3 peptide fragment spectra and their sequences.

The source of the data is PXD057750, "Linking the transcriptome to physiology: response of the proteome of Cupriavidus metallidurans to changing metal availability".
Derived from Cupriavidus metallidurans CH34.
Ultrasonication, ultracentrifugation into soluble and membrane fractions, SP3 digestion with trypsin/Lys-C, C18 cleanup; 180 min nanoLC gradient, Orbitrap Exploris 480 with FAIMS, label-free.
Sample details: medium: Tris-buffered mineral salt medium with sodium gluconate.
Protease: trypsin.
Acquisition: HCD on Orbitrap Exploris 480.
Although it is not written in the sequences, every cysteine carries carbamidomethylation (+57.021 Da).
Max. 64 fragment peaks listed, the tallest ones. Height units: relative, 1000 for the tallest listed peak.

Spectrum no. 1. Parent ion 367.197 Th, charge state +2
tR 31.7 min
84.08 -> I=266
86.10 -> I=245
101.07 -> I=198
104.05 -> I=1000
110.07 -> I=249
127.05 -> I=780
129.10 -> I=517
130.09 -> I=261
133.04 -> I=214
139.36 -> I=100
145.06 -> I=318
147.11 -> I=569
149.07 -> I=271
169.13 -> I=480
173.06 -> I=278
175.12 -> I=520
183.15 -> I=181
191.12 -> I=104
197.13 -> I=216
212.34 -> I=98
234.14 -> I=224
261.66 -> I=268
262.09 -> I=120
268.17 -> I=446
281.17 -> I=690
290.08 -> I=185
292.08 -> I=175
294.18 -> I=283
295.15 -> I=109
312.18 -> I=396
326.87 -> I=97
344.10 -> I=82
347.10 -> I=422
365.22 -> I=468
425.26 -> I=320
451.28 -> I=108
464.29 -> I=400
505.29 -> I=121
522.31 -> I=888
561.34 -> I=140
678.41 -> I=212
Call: GDPVAFK [0.99]
Mods: none
Calculated monoisotopic mass: 732.3806 Da
Protein: Acetyl-CoA acetyltransferase (Acetoacetyl-CoA thiolase) (phaA, Q1LNN6)
Organism: Cupriavidus metallidurans
Annotated peaks: imm. K-NH3 = 84.08; y1-H2O = 129.10; y1-NH3 = 130.09; a2 = 145.06; y1 = 147.11; b2 = 173.06; internal PVA = 268.17; y5^2+ = 281.17; y2 = 294.18; y3 = 365.22; y4 = 464.29; y5 = 561.34

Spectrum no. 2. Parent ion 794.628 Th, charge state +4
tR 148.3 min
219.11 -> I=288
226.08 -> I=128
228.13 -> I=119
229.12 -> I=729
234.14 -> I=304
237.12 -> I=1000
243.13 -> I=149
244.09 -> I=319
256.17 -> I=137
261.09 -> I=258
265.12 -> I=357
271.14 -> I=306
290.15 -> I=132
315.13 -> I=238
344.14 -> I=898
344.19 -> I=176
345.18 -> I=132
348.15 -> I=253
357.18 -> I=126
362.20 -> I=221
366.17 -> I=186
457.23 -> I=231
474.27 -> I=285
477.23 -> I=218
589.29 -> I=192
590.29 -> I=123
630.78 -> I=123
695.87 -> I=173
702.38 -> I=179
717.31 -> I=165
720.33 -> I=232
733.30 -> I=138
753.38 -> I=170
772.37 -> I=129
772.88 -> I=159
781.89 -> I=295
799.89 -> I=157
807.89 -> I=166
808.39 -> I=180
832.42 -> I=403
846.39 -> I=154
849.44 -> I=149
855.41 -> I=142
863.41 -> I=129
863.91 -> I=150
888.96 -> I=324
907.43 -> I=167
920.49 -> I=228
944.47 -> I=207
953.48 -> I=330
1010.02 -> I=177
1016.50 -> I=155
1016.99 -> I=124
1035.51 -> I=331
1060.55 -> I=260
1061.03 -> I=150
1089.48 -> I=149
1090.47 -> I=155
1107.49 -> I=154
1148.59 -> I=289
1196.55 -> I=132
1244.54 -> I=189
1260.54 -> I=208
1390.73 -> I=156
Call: DLDLMEINEAFAAQALAVHQQM[+15.9949]GWDQSK [0.85]; DLDLM[+15.9949]EINEAFAAQALAVHQQMGWDQSK [0.15]
The peaks do not settle the modification site.
Mods: oxidation on M22
Calculated monoisotopic mass: 3174.4750 Da
Protein: Acetyl-CoA acetyltransferase (Acetoacetyl-CoA thiolase) (phaA, Q1LNN6)
Organism: Cupriavidus metallidurans
Annotated peaks (best match): b2 = 229.12; y2 = 234.14; internal ALA = 256.17; internal AAQ = 271.14; internal AFA = 290.15; internal NEA = 315.13; b3 = 344.14; y3-H2O = 344.19; y3-NH3 = 345.18; internal EAF = 348.15; internal EIN = 357.18; y3 = 362.20; b4 = 457.23; y4 = 477.23; y10^2+ = 630.78; b6 = 717.31; y6 = 720.33; y13^2+ = 772.37; y13^2+ M+1 = 772.88; y14^2+ = 807.89; y14^2+ M+1 = 808.39; y23^3+ = 863.41; y16^2+ = 907.43; y18^2+ = 1016.50; y10 = 1260.54

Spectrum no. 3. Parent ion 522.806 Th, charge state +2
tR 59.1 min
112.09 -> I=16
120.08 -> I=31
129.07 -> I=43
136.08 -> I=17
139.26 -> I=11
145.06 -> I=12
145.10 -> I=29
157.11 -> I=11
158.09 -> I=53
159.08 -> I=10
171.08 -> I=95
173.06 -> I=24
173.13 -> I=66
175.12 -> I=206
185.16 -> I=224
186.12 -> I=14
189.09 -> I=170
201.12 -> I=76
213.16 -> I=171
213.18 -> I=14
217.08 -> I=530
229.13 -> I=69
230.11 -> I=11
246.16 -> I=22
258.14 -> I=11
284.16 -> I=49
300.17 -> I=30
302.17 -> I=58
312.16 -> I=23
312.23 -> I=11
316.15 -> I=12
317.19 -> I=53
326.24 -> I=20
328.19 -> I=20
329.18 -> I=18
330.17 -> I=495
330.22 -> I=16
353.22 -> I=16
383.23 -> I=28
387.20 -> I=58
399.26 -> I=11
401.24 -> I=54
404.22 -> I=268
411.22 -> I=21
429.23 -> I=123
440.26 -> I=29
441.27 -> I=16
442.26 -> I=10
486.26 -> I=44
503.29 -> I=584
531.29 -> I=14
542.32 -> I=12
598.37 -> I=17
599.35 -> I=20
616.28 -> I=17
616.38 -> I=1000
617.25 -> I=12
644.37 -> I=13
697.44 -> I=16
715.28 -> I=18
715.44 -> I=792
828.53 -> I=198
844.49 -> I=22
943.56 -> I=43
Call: TDIVIVSAAR [0.99]
Mods: none
Calculated monoisotopic mass: 1043.5975 Da
Protein: Acetyl-CoA acetyltransferase (Acetoacetyl-CoA thiolase) (phaA, Q1LNN6)
Organism: Cupriavidus metallidurans
Annotated peaks: imm. R-NH3 = 112.09; y1-H2O = 157.11; y1-NH3 = 158.09; internal SA = 159.08; y1 = 175.12; internal IV-CO = 185.16; a2 = 189.09; internal IV = 213.16; b2 = 217.08; y2-NH3 = 229.13; y2 = 246.16; internal VSA = 258.14; y3-NH3 = 300.17; a3 = 302.17; b3-H2O = 312.16; internal VIV = 312.23; y3 = 317.19; internal IVI = 326.24; internal DIV = 328.19; internal VSAA = 329.18; b3 = 330.17; y4-NH3 = 387.20; internal VIVS = 399.26; a4 = 401.24; y4 = 404.22; b4-H2O = 411.22; b4 = 429.23; internal DIVI = 441.27; y5-NH3 = 486.26; y5 = 503.29; b5 = 542.32; y6-H2O = 598.37; y6-NH3 = 599.35; y6 = 616.38; y7-H2O = 697.44; y7 = 715.44; y8 = 828.53; y9 = 943.56